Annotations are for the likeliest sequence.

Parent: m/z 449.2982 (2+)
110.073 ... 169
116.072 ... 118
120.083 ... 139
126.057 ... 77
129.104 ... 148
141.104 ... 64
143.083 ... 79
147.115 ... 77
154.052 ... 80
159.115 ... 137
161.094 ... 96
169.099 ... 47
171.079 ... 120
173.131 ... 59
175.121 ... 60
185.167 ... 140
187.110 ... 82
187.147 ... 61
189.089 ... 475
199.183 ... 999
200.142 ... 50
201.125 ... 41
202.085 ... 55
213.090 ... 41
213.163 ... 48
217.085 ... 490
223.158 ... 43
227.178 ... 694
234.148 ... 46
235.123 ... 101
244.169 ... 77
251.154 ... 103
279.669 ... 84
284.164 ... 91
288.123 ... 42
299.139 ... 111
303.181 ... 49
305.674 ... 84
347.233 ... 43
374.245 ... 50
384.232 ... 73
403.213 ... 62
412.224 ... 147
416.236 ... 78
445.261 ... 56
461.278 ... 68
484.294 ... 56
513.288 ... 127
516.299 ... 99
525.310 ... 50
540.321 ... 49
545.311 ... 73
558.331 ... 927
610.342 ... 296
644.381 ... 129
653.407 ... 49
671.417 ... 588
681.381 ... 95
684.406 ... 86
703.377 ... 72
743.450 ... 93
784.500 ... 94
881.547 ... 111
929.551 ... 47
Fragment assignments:
mz,ion
129.104,y1-H2O
147.115,y1
199.183,a2
202.085,internal SN
227.178,b2
279.669,y5^2
299.139,internal PSN
374.245,y3
412.224,internal IPSN
461.278,y4
540.321,y5-H2O
558.331,y5
653.407,y6-H2O
671.417,y6
784.500,y7
Peptide call: IIIPSNLK
Confidence in the match: 0.99
Modifications: none
Chemical formula: C42H76N10O11
Monoisotopic mass: 896.5695 Da
Mass error: +13.7 ppm
Backbone bonds with an ion: 6 of 7
Observed mass: 896.582 Da
Stretches of unproven order: N6-L7

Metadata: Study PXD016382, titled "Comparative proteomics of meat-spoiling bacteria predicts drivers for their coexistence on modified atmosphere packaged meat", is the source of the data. Experimental condition: material: bacterial cells; medium: meat simulation medium; time: exponential growth phase. Protease used: trypsin. MS2 spectra: HCD, acquired on Q Exactive HF-X.